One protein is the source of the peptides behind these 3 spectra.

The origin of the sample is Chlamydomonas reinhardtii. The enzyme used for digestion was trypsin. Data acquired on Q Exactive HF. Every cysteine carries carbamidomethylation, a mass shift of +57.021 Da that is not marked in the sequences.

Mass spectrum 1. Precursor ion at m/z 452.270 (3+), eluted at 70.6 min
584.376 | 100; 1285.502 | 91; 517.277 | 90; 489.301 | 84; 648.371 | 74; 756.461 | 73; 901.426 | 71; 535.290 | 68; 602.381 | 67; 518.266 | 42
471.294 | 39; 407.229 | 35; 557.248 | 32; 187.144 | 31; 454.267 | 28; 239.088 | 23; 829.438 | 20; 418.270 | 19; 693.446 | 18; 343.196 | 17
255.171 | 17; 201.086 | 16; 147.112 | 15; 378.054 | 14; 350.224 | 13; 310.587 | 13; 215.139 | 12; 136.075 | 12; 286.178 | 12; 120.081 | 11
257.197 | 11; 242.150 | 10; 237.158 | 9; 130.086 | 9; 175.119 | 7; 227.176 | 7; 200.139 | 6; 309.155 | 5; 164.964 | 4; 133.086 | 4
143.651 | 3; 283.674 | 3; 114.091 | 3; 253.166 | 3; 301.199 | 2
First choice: TLAELAGPLAASLK
Match confidence: 99%
Close rivals: none close
Peaks accounted for:
584.376 | 100 <y6-18>; 1285.502 | 91 <n/a>; 517.277 | 90 <n/a>; 489.301 | 84 <y5>; 648.371 | 74 <n/a>; 756.461 | 73 <y8>; 901.426 | 71 <n/a>; 535.290 | 68 <n/a>; 602.381 | 67 <y6>; 518.266 | 42 <n/a>
471.294 | 39 <y5-18>; 407.229 | 35 <n/a>; 557.248 | 32 <n/a>; 187.144 | 31 <a2>; 454.267 | 28 <n/a>; 239.088 | 23 <n/a>; 829.438 | 20 <n/a>; 418.270 | 19 <y4>; 693.446 | 18 <n/a>; 343.196 | 17 <int LAAS>
255.171 | 17 <n/a>; 201.086 | 16 <n/a>; 147.112 | 15 <y1>; 378.054 | 14 <n/a>; 350.224 | 13 <y7(2+)>; 310.587 | 13 <n/a>; 215.139 | 12 <b2>; 136.075 | 12 <n/a>; 286.178 | 12 <b3>; 120.081 | 11 <n/a>
257.197 | 11 <n/a>; 242.150 | 10 <int LAG>; 237.158 | 9 <n/a>; 130.086 | 9 <y1-17>; 175.119 | 7 <n/a>; 227.176 | 7 <n/a>; 200.139 | 6 <n/a>; 309.155 | 5 <n/a>; 164.964 | 4 <n/a>; 133.086 | 4 <n/a>
143.651 | 3 <n/a>; 283.674 | 3 <n/a>; 114.091 | 3 <n/a>; 253.166 | 3 <n/a>; 301.199 | 2 <n/a>

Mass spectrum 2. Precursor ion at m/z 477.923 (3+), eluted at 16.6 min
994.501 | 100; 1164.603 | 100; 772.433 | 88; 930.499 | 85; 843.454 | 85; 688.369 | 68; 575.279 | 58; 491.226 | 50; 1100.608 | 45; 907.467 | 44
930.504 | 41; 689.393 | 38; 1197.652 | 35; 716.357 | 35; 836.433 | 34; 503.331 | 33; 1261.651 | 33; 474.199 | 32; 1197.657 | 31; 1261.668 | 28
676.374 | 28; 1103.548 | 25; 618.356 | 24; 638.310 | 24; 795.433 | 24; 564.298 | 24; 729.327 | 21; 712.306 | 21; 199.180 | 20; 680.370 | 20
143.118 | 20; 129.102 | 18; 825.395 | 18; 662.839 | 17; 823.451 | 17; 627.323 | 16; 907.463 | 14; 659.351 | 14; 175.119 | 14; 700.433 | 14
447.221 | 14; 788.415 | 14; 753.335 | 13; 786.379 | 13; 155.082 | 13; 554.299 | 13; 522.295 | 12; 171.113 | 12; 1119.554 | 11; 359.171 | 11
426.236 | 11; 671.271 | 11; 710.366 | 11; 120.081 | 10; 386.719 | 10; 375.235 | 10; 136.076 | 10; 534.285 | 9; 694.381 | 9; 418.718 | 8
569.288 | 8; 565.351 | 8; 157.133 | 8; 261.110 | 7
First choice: AVPGLSAM(+15.99)ADKLSR
Match confidence: 90%
Close rivals: none close
Peaks accounted for:
994.501 | 100 <y9>; 1164.603 | 100 <y11>; 772.433 | 88 <y7-64>; 930.499 | 85 <y9-64>; 843.454 | 85 <n/a>; 688.369 | 68 <n/a>; 575.279 | 58 <n/a>; 491.226 | 50 <n/a>; 1100.608 | 45 <y11-64>; 907.467 | 44 <y8>
930.504 | 41 <n/a>; 689.393 | 38 <y6>; 1197.652 | 35 <n/a>; 716.357 | 35 <n/a>; 836.433 | 34 <y7>; 503.331 | 33 <y4>; 1261.651 | 33 <y12>; 474.199 | 32 <n/a>; 1197.657 | 31 <y12-64>; 1261.668 | 28 <n/a>
676.374 | 28 <n/a>; 1103.548 | 25 <n/a>; 618.356 | 24 <y5>; 638.310 | 24 <n/a>; 795.433 | 24 <n/a>; 564.298 | 24 <n/a>; 729.327 | 21 <n/a>; 712.306 | 21 <n/a>; 199.180 | 20 <n/a>; 680.370 | 20 <n/a>
143.118 | 20 <a2>; 129.102 | 18 <n/a>; 825.395 | 18 <n/a>; 662.839 | 17 <n/a>; 823.451 | 17 <n/a>; 627.323 | 16 <n/a>; 907.463 | 14 <n/a>; 659.351 | 14 <n/a>; 175.119 | 14 <y1>; 700.433 | 14 <n/a>
447.221 | 14 <n/a>; 788.415 | 14 <n/a>; 753.335 | 13 <n/a>; 786.379 | 13 <n/a>; 155.082 | 13 <n/a>; 554.299 | 13 <y10(2+)>; 522.295 | 12 <y10-64(2+)>; 171.113 | 12 <b2>; 1119.554 | 11 <n/a>; 359.171 | 11 <n/a>
426.236 | 11 <int PGLSA>; 671.271 | 11 <n/a>; 710.366 | 11 <n/a>; 120.081 | 10 <n/a>; 386.719 | 10 <y7-64(2+)>; 375.235 | 10 <y3>; 136.076 | 10 <n/a>; 534.285 | 9 <n/a>; 694.381 | 9 <n/a>; 418.718 | 8 <y7(2+)>
569.288 | 8 <n/a>; 565.351 | 8 <n/a>; 157.133 | 8 <n/a>; 261.110 | 7 <n/a>

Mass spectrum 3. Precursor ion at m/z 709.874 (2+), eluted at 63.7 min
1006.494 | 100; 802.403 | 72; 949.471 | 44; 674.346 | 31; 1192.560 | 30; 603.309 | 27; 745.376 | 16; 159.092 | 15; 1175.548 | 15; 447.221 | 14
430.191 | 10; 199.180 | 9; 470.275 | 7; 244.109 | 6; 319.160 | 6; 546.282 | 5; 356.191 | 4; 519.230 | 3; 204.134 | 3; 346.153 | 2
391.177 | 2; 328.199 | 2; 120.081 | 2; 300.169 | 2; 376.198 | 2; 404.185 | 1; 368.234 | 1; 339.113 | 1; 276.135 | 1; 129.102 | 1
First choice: LLWGFGAAGVQDGK
Match confidence: 99%
Close rivals: none close
Peaks accounted for:
1006.494 | 100 <y11>; 802.403 | 72 <y9>; 949.471 | 44 <y10>; 674.346 | 31 <y7>; 1192.560 | 30 <y12>; 603.309 | 27 <y6>; 745.376 | 16 <y8>; 159.092 | 15 <immonium W>; 1175.548 | 15 <y12-17>; 447.221 | 14 <y4>
430.191 | 10 <y4-17>; 199.180 | 9 <a2>; 470.275 | 7 <b4>; 244.109 | 6 <int WG>; 319.160 | 6 <y3>; 546.282 | 5 <y5>; 356.191 | 4 <int AGVQ>; 519.230 | 3 <n/a>; 204.134 | 3 <y2>; 346.153 | 2 <n/a>
391.177 | 2 <int WGF>; 328.199 | 2 <n/a>; 120.081 | 2 <immonium F>; 300.169 | 2 <int LW>; 376.198 | 2 <n/a>; 404.185 | 1 <n/a>; 368.234 | 1 <n/a>; 339.113 | 1 <n/a>; 276.135 | 1 <int FGA>; 129.102 | 1 <y1-18>

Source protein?
Uncharacterized protein (CHLRE_09g415550v5, A8J4Z4).

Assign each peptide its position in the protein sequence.
TLAELAGPLAASLK (117-130), LLWGFGAAGVQDGK (177-190), AVPGLSAMADKLSR (479-492).

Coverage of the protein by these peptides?
Residue count: 42 covered of 494 total (9%).